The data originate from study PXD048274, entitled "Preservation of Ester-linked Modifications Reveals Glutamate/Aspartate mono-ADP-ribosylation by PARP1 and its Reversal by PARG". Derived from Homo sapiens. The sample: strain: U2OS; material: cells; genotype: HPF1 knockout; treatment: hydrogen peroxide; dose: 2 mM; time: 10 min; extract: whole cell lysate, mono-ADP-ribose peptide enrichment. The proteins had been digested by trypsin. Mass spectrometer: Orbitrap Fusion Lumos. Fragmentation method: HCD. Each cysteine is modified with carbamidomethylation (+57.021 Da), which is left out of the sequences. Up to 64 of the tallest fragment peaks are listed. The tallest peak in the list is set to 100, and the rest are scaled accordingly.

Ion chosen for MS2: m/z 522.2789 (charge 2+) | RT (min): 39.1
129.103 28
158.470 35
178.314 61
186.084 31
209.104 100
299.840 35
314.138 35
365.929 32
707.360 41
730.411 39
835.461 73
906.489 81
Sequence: HAKWFQAR
Probability correct: 0.90
PTMs: none | Explained intensity: 50% | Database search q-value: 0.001 | Precursor neutral mass: 1042.543 Da
Fragment matches:
707.360 y5
835.461 y6 +K
906.489 y7 +A
209.104 b2 +HA